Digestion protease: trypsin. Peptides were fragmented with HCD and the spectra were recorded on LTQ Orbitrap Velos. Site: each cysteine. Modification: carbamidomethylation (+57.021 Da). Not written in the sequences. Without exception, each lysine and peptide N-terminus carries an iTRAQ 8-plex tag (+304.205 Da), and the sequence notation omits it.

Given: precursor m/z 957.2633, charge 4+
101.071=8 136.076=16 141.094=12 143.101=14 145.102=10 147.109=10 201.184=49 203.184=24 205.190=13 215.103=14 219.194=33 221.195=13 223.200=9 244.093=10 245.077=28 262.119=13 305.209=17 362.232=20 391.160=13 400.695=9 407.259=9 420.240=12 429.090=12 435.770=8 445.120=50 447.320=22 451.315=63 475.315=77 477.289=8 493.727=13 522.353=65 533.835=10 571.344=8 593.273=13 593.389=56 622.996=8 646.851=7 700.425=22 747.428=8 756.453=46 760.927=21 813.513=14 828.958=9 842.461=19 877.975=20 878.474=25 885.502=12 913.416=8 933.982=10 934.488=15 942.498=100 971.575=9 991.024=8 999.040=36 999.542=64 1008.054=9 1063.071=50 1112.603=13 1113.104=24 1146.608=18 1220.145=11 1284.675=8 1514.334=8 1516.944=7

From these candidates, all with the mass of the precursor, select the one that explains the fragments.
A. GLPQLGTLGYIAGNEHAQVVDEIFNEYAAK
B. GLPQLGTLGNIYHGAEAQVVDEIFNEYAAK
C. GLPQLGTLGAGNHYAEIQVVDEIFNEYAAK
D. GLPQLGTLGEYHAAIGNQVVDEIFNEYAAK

C, i.e. GLPQLGTLGAGNHYAEIQVVDEIFNEYAAK.

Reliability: 0.99
What each peak is: immonium Q (101.071); immonium Y (136.076); internal VD (215.103); internal NE (244.093); internal DE (245.077); internal FN (262.119); tag ion (305.209); b1 (362.232); internal FNE (391.160); a2 (447.320); y1 (451.315); b2 (475.315); y2 (522.353); y3 (593.389); b4 (700.425); y4 (756.453); b13(2+) (760.927); b5 (813.513); b14(2+) (842.461); b15(2+) (877.975); b15(2+) isotope (878.474); y5 (885.502); b16-17(2+) (933.982); b16-17(2+) isotope (934.488); b16(2+) (942.498); b7 (971.575); b17(2+) (999.040); y6 (999.542); b18(2+) (1063.071); b19(2+) (1112.603); b19(2+) isotope (1113.104); y7 (1146.608)